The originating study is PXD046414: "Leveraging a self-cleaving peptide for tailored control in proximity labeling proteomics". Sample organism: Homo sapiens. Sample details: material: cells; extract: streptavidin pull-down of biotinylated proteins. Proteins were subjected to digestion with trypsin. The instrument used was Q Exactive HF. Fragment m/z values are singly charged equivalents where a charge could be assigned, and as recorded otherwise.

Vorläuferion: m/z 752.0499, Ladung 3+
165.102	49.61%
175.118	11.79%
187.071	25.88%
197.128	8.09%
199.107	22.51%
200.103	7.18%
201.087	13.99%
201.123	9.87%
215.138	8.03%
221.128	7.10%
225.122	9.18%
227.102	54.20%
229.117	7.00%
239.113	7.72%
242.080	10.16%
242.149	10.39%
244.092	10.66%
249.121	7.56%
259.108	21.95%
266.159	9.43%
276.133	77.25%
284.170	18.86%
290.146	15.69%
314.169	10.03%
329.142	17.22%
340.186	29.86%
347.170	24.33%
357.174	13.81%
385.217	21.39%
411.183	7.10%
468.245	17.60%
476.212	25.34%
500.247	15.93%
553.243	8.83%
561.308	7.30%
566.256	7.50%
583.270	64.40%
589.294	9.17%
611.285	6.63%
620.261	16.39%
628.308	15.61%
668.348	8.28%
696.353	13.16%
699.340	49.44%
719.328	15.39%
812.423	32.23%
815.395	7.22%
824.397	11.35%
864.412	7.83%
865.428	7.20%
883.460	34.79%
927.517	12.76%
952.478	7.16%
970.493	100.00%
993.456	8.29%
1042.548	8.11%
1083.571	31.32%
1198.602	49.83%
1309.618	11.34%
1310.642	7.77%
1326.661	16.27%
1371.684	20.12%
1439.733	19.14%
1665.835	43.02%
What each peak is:
y_2: 284.170
y_3: 385.217
y_4: 500.247
y_5: 628.308
y_6: 699.340
y_7: 812.423
y_8: 883.460
y_9: 970.493
y_10: 1083.571
y_11: 1198.602
y_12: 1326.661
y_13: 1439.733
y_15: 1665.835
b_2: 276.133
b_3: 347.170
b_4: 476.212
b_5: 589.294
b_7: 815.395
b_12: 1371.684
y_2-H2O: 266.159
y_9-H2O: 952.478
b_2-NH3: 259.108
int. PE-CO: 199.107
int. QA: 200.103
int. AE: 201.087
int. IS: 201.123
int. PE: 227.102
int. DI: 229.117
int. TH: 239.113
int. LQ: 242.149
int. QD: 244.092
int. AEI: 314.169
int. QAE: 329.142
int. EIP: 340.186
int. LQD: 357.174
int. PELQ: 468.245
int. PELQD: 583.270
int. PELQDI: 696.353
Putative IDs: {"FQAEIPELQDISALAQDTHK": 0.99}
Modified residues: none | Elemental formula: C99H156N26O34 | Calculated mass: 2253.1277 Da | Error: +0.1 ppm | Intensity explained: 76% | Bonds covered: 16 of 19 | Protein's organism: Homo sapiens | Order not fixed by the main ion series: F1-Q2, P6-E7, H19-K20